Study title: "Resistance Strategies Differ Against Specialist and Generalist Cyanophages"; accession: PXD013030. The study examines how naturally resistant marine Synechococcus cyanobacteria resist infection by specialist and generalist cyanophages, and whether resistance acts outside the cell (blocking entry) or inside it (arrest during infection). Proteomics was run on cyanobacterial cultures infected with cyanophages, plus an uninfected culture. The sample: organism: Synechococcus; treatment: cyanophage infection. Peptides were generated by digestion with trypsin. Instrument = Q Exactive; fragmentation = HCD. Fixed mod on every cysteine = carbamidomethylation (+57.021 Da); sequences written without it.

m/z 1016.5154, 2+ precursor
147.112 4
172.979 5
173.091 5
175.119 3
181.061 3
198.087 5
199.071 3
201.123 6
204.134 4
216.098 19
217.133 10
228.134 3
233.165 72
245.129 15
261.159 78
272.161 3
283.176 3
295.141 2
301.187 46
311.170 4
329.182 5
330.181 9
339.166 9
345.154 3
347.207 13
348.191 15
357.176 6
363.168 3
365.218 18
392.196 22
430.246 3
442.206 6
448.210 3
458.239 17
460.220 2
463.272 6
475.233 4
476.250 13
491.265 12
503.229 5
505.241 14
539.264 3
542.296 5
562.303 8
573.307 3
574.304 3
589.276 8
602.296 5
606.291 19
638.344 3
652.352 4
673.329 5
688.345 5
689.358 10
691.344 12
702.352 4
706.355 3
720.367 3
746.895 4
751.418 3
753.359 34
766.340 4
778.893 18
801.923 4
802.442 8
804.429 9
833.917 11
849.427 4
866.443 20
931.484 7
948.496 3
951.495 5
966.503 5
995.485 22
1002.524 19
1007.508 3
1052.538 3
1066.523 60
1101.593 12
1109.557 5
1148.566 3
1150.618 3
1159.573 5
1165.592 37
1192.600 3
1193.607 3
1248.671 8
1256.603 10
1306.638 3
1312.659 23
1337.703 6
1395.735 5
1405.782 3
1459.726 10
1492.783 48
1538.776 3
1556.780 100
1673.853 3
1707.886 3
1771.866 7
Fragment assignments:
y1: 147.112
internal SQ-H2O: 198.087
internal LS: 201.123
y2: 204.134
internal SQ: 216.098
internal PF-CO: 217.133
a2: 233.165
internal PF: 245.129
b2: 261.159
y3-H2O: 283.176
y3: 301.187
internal LSQ-H2O: 311.170
internal LSQ: 329.182
b3-H2O: 330.181
b3: 348.191
internal PFF: 392.196
b4-H2O: 458.239
internal SQPF: 460.220
b4: 476.250
internal PFFV: 491.265
y5: 505.241
y6-CH4SO: 542.296
internal PFFVA: 562.303
b5: 573.307
y6: 606.291
y7-CH4SO: 689.358
internal PFFVAE: 691.344
b6: 720.367
y14-CH4SO 2+: 746.895
y7: 753.359
y14 2+: 778.893
y8-CH4SO: 802.442
y15-H2O 2+: 833.917
b7-H2O: 849.427
y8: 866.443
y9-CH4SO: 931.484
b8-H2O: 948.496
b8: 966.503
y9: 995.485
y10-CH4SO: 1002.524
prec-H2O 2+: 1007.508
y10: 1066.523
y11-CH4SO: 1101.593
b10-H2O: 1148.566
y11: 1165.592
y12: 1312.659
y13-CH4SO: 1395.735
y13: 1459.726
y14-CH4SO: 1492.783
y14-H2O: 1538.776
y14: 1556.780
y16: 1771.866
Ranking:
1. FLSQPFFVAEIFTGM(ox)PGK 0.99
PTMs: oxidation on M15
Elemental formula: C98H142N20O25S
Error: -0.7 ppm
Intensity explained: 80%
Cleavages seen: 15 of 17
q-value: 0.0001
Observed mass: 2031.016 Da